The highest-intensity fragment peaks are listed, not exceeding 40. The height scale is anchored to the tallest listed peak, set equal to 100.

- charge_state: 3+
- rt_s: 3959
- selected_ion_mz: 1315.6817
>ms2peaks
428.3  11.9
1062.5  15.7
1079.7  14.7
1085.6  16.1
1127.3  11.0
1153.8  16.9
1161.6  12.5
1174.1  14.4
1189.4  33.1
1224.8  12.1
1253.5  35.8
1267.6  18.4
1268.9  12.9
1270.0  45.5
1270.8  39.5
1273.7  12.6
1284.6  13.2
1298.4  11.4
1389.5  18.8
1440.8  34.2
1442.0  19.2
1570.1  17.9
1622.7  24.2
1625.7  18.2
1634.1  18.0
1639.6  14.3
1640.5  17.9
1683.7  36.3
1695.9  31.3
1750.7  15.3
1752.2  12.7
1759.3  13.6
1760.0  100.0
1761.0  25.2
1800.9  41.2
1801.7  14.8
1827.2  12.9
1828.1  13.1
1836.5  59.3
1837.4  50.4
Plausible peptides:
1. HHAAYVNNLNATEEKYHEALAKGDVTTQVALQPALK 90%
Formula: C174H274N50O55 | Calculated mass: 3944.0181 Da | Share of listed intensity explained: 34% | Bonds covered: 9 of 35 | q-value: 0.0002 | Precursor neutral mass: 3944.023 Da | Order taken from the database: H2-A3, A4-Y5, N7-K15, Y16-L20, G23-Q32, P33-K36
Peak labels:
m/z 1270.0: y35^3
m/z 1800.9: y33^2
m/z 1683.7: y31^2
m/z 1253.5: b22^2
m/z 1440.8: y14
m/z 1189.4: b21^2
m/z 1442.0: y14 iso1
m/z 1634.1: y30^2
m/z 1153.8: b20^2
m/z 1759.3: b32^2
m/z 1827.2: y34-H2O^2
m/z 428.3: y4
m/z 1127.3: y21^2

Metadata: The peptides result from digestion with trypsin. Fragment m/z values are accurate only to about 0.5.